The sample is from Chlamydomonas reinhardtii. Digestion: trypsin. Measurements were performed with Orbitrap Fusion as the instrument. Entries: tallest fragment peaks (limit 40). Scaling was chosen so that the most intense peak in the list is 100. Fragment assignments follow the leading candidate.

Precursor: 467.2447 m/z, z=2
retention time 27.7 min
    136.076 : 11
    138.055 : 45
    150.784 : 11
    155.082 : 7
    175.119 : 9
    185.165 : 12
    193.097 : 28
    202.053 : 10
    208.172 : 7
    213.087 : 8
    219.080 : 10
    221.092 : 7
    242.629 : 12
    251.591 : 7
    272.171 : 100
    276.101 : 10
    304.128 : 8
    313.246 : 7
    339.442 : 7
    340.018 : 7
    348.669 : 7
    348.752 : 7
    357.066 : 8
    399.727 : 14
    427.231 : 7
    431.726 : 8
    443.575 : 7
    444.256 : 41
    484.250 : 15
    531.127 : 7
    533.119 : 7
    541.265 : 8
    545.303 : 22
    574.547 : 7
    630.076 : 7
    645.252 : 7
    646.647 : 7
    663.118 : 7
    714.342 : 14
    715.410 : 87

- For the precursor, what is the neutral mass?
  The calculation (m/z − 1.00728) × 2 returns 932.475 Da.

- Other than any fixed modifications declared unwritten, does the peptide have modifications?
  Yes, record oxidation on M2.

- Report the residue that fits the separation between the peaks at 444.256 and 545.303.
  The distance between the peaks is 101.047, which fits the residue mass of threonine (T), 101.048.

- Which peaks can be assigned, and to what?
  175.119,y1 +R
444.256,y4 +PAT
545.303,y5 +T
715.410,y7 +GL
431.726,y8++ +M[Oxidation]
219.080,b2 +AM[Oxidation]
276.101,b3 +G
427.231,y4-NH3
399.727,y8-CH4SO++
155.082,b2-CH4SO

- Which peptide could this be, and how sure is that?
  AM[Oxidation]GLTPATR
Confidence: 99%

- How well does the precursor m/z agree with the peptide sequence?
  Using the theoretical m/z of 467.2448, one obtains an error of -0.1 ppm.

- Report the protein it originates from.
  NAD(P)-binding domain-containing protein (CHLRE_13g608000v5, A0A2K3D1L4), residues 77 to 85.